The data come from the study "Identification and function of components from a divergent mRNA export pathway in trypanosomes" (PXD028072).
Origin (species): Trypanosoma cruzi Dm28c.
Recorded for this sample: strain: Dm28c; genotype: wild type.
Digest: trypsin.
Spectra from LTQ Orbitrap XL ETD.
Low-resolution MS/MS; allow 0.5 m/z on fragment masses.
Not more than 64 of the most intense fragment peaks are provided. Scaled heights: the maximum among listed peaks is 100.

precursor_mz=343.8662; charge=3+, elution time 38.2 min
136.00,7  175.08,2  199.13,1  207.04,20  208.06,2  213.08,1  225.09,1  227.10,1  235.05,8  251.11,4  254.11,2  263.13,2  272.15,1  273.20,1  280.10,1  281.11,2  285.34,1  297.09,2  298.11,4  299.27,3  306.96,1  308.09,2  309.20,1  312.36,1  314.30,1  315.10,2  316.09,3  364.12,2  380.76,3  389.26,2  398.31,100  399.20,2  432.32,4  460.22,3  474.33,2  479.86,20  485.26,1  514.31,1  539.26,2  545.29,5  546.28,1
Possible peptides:
1. AYLHLVGTR (firm, 99%)
Matched intensity: 76%; Backbone bonds with an ion: 4 of 8; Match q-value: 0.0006; Protein match: 40S ribosomal protein S6 (TCDM_07959, V5B8X2); Location: 211-219; Species: Trypanosoma cruzi; Measured neutral mass: 1028.577 Da
Marked peaks: 432.32: y4, 545.29: y5, 398.31: y7²⁺, 479.86: y8²⁺, 235.05: b2, 315.10: y3-H2O, 316.09: y3-NH3, 207.04: a2, 136.00: immonium Y, 546.28: y5 iso1